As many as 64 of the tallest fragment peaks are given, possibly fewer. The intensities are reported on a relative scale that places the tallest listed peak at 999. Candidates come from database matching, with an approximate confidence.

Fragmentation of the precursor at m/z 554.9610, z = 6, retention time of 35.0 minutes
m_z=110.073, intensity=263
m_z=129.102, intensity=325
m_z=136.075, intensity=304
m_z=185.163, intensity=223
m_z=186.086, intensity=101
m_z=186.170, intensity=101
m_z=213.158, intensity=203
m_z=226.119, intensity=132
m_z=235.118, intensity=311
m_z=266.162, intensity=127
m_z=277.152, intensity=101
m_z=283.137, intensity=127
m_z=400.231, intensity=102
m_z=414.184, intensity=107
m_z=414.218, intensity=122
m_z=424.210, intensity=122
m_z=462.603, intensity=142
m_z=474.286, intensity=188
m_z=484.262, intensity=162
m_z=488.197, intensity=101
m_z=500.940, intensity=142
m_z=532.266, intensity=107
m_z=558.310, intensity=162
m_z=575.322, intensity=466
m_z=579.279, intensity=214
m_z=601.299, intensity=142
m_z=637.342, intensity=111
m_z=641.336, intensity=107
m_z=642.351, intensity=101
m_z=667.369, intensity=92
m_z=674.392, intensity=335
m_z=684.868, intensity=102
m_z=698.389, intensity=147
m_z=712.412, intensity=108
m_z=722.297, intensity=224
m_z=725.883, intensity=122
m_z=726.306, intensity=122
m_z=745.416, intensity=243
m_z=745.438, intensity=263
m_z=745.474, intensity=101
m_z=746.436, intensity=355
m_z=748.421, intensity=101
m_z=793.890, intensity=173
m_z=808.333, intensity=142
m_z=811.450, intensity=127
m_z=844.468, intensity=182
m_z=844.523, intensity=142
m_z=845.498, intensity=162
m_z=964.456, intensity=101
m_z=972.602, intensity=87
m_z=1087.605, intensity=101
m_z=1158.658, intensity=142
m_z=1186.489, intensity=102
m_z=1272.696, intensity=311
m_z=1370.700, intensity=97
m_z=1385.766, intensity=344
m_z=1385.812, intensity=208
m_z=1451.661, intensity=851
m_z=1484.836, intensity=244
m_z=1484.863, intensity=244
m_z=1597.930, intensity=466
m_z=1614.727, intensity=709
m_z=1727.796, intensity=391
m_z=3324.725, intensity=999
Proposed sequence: HKAEYTPHVDTGDYIIVLNADKVAVTGNKR (confidence 99%)
PTMs: none | Calculated mass: 3323.7262 Da | Share of listed intensity explained: 60% | Bond coverage: 16 of 29 | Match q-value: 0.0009 | Protein: Large ribosomal subunit protein uL13 (rplM, P0AA12) | Protein positions: 40-69 | Organism: Escherichia coli | Stretches of unproven order: H1-K2, A3-H8, D10-D13, K22-V23, G27-R30
Assigned peaks:
mz,ion
474.286,y4
575.322,y5
674.392,y6
745.438,y7
972.602,y9
1087.605,y10
1158.658,y11
1272.696,y12
1385.766,y13
462.603,y13+++
1484.863,y14
1597.930,y15
266.162,b2
964.456,b8
532.266,b9++
1451.661,b13
1614.727,b14
1727.796,b15
400.231,y3-NH3
558.310,y5-NH3
3324.725,precursor
185.163,internal IV-CO
186.086,internal NA
213.158,internal IV
235.118,internal PH
277.152,internal YI
110.073,imm. H
136.075,imm. Y

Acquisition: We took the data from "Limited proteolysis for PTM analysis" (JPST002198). The protease used was trypsin. Acquisition instrument: TripleTOF 5600.